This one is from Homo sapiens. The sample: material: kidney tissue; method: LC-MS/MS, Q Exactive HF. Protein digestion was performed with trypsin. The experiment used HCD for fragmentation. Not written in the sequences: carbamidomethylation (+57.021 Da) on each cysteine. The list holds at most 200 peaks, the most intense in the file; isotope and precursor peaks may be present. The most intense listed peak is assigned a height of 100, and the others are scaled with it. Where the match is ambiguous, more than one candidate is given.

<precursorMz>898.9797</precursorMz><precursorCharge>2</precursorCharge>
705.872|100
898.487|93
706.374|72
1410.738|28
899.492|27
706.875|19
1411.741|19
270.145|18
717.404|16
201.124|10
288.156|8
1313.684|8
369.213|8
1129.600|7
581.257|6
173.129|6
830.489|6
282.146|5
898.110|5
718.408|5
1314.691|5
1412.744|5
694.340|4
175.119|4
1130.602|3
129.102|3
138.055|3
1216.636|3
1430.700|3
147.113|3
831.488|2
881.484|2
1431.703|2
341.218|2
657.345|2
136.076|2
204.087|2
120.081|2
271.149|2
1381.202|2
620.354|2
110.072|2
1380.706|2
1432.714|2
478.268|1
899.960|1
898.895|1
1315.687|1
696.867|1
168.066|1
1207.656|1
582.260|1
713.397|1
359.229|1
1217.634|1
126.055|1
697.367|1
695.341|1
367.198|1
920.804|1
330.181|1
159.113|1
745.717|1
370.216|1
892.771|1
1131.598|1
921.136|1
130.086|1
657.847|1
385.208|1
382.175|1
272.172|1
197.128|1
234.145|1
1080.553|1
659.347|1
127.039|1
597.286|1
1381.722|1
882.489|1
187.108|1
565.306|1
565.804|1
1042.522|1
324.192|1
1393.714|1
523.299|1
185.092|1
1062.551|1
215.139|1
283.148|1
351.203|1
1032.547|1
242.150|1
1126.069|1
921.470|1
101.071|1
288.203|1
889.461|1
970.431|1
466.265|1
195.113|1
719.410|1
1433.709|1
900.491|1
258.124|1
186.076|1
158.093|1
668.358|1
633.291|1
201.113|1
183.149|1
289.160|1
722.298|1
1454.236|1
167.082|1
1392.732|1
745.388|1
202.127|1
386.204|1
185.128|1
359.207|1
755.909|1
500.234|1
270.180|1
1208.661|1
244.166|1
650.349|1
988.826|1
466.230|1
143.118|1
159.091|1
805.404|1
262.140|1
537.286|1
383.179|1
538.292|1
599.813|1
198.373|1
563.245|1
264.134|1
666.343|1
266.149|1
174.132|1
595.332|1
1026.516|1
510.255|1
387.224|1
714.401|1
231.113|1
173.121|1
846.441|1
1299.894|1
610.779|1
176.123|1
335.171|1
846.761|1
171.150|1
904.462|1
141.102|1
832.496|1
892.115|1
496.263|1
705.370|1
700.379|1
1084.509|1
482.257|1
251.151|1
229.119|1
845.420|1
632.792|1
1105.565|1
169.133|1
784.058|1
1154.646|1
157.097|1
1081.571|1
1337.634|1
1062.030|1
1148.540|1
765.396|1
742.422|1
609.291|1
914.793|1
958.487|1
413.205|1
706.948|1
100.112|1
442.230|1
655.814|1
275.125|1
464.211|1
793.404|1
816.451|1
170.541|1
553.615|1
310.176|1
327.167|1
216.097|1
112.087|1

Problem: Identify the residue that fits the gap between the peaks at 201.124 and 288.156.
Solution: Gap of 87.032 observed, consistent with residue mass 87.032 for serine (S).

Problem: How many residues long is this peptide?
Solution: Length: 18 residues.

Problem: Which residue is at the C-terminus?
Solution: Arginine [R].

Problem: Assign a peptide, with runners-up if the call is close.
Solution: SISVPPSPSDIPPPGPPR [0.99]

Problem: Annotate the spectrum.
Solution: 112.087 -> immonium R-NH3, 157.097 -> int. PS-CO, 158.093 -> y1-NH3, 159.113 -> int. SV-CO, 167.082 -> int. PS-H2O, 169.133 -> int. VP-CO, 173.129 -> a2, 174.132 -> a2 M+1, 175.119 -> y1, 176.123 -> y1 M+1, 185.092 -> int. PS, 187.108 -> int. SV, 195.113 -> int. PP, 197.128 -> int. VP, 201.124 -> b2, 202.127 -> b2 M+1, 229.119 -> int. DI, 264.134 -> int. PPS-H2O, 270.145 -> b3-H2O, 271.149 -> b3-H2O M+1, 272.172 -> y2, 282.146 -> int. PPS, 283.148 -> int. PPS M+1, 288.156 -> b3, 289.160 -> b3 M+1, 359.229 -> a4, 369.213 -> b4-H2O, 370.216 -> b4-H2O M+1, 387.224 -> b4, 413.205 -> int. PSDI, 466.230 -> int. PPSPS, 466.265 -> b5-H2O, 510.255 -> int. PSDIP, 523.299 -> y5, 565.306 -> y11++, 565.804 -> y11++ M+1, 581.257 -> int. PPSPSD, 582.260 -> int. PPSPSD M+1, 597.286 -> int. PSPSDI, 599.813 -> y12-H2O++, 620.354 -> y6, 650.349 -> b7-H2O, 657.345 -> y13++, 657.847 -> y13++ M+1, 668.358 -> b7, 696.867 -> y14-H2O++, 697.367 -> y14-H2O++ M+1, 700.379 -> y7-NH3, 705.872 -> y14++, 706.374 -> y14++ M+1, 706.875 -> y14++ M+2, 717.404 -> y7, 718.408 -> y7 M+1, 719.410 -> y7 M+2, 830.489 -> y8, 831.488 -> y8 M+1, 832.496 -> y8 M+2, 1032.547 -> y10, 1062.551 -> b11-H2O, 1080.553 -> b11, 1129.600 -> y11, 1130.602 -> y11 M+1, 1131.598 -> y11 M+2, 1216.636 -> y12, 1217.634 -> y12 M+1, 1313.684 -> y13, 1314.691 -> y13 M+1, 1315.687 -> y13 M+2, 1392.732 -> y14-H2O, 1393.714 -> y14-NH3, 1410.738 -> y14, 1411.741 -> y14 M+1, 1412.744 -> y14 M+2

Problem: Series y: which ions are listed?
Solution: y1, y2, y5, y6, y7, y8, y10, y11, y12, y13 and y14.

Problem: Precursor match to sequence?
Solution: Using the theoretical m/z of 898.9807, one obtains an error of -1.1 ppm.